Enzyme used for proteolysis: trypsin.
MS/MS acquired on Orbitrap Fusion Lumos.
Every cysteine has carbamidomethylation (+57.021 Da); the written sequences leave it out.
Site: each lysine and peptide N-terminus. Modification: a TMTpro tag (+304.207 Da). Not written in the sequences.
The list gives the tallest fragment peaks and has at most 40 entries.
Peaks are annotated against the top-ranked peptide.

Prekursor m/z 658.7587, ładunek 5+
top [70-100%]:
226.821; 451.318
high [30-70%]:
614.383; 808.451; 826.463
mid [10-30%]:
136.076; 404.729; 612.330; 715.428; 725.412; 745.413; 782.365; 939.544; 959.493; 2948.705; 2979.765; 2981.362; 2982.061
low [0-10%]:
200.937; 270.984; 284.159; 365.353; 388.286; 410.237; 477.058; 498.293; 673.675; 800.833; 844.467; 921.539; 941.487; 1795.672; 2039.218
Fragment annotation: {"imm. Y": 136.076, "internal PVS": 284.159, "internal PIAQ": 410.237, "y1": 451.318, "internal PVSTI": 498.293, "b3": 612.330, "y2": 614.383, "y3": 715.428, "b4": 725.412, "b5-H2O": 808.451, "b5": 826.463, "y4": 844.467, "b6-H2O": 921.539, "b6": 939.544, "y5-H2O": 941.487, "y5": 959.493}
Candidates, best first:
1) GYSLTIPIAQEDGAPVSTILDETYK (90%)
Monoisotopic mass: 3288.7626 Da | Error: -1.7 ppm | Explained intensity: 58% | Cleavages seen: 9 of 24 | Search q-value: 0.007 | Measured neutral mass: 3288.757 Da